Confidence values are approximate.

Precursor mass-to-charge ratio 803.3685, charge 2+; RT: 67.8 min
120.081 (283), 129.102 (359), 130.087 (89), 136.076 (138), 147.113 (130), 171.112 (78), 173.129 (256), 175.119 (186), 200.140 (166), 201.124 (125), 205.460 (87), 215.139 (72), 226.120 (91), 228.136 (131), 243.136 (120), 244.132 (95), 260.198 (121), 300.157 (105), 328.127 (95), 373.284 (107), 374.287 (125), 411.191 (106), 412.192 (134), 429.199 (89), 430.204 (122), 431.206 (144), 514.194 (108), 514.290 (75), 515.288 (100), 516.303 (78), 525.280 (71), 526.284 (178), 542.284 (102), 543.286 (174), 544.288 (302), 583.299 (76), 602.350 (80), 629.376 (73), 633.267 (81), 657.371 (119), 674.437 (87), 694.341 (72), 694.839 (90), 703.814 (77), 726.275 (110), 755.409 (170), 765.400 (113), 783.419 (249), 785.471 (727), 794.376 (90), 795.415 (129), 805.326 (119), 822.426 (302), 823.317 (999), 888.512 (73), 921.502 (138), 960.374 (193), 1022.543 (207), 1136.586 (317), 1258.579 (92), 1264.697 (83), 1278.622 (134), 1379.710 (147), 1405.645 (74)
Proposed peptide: SLFGQLHPPDEGHGD (confidence 90%)
Formula: C70H100N20O24
Calculated mass: 1604.7219 Da
Precursor error: +0.3 ppm
Bonds covered: 6 of 14
Species: Homo sapiens
Observed mass: 1604.722 Da
Stretches of unproven order: S1-L2, F3-L6, P9-D10, E11-G12, H13-D15
What each peak is:
| m/z | ion |
|---|---|
| 328.127 | y3 |
| 514.194 | y5 |
| 726.275 | y7 |
| 823.317 | y8 |
| 960.374 | y9 |
| 1405.645 | y13 |
| 201.124 | b2 |
| 783.419 | b7 |
| 1278.622 | b12 |
| 805.326 | y8-H2O |
| 765.400 | b7-H2O |
| 173.129 | a2 |
| 794.376 | parent-H2O^2 |
| 633.267 | PPDEGH internal |
| 120.081 | immonium F |

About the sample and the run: The sample was prepared from Homo sapiens. The sample: material: cells; extract: anti-Flag immunoprecipitation. Digested with trypsin. Recorded with HCD fragmentation (instrument: Q Exactive HF).